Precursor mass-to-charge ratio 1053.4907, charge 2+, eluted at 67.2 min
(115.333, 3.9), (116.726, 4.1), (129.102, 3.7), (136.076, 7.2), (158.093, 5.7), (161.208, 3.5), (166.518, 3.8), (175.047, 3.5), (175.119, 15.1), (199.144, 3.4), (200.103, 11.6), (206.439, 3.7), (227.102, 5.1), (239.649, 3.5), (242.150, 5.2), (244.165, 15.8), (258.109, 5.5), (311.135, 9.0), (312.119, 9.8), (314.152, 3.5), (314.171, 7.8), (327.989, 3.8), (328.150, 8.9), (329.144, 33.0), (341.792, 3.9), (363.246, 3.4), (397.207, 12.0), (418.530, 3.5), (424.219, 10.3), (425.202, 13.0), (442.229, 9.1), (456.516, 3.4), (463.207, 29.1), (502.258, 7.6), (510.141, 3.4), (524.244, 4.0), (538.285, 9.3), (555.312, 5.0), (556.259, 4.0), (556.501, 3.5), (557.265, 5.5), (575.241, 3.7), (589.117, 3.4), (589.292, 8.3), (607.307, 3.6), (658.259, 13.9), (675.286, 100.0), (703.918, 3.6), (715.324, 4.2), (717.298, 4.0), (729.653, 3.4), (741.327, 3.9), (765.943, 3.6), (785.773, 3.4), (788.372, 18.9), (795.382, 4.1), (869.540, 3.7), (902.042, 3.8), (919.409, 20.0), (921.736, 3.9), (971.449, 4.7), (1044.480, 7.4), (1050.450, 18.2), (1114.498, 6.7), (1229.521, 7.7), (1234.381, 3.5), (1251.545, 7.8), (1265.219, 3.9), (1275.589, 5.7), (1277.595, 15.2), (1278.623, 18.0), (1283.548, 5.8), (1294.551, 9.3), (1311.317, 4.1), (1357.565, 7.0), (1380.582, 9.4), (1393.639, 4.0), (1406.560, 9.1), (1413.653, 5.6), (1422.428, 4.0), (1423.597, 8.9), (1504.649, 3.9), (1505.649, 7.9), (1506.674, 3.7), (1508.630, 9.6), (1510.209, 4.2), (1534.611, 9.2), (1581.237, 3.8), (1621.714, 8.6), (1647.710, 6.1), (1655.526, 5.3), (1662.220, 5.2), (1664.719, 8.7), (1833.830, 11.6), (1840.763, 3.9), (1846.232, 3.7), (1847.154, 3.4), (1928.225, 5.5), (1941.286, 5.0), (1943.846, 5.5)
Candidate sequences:
1. QAEILQESR(+0.98)MMIPDC(+57.02)QR - 0.75
2. QAEILQ(+0.98)ESRMMIPDC(+57.02)QR - 0.25
Same sequence; the site is what is uncertain.
From protein: Tubulin-specific chaperone A (TBCA, O75347)
Position in protein: 53-69
Marked peaks (first sequence): 175.119 y1+, 463.207 y3+, 675.286 y5+, 788.372 y6+, 919.409 y7+, 1050.450 y8+, 1423.597 y11+, 200.103 b2+, 329.144 b3+, 442.229 b4+, 555.312 b5+, 158.093 y1-NH3+, 658.259 y5-NH3+, 1647.710 y13-NH3+, 311.135 b3-H2O+, 312.119 b3-NH3+, 424.219 b4-H2O+, 425.202 b4-NH3+, 538.285 b5-NH3+, 795.382 b7-NH3+, 1044.480 precursor-H2O++, 242.150 internal LQ, 258.109 internal QE, 314.171 internal AEI

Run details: Organism: Homo sapiens. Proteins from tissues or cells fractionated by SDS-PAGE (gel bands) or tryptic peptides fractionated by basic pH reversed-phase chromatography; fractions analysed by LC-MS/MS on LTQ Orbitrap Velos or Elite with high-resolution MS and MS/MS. Sample conditions: clinical group: histologically normal; time: adult; material: spinal cord; extract: basic reversed-phase peptide fractionation; method: basic reversed-phase fractionation, LTQ Orbitrap Elite; fraction: 05. Proteins were proteolysed with trypsin. MS2 fragmentation method: HCD.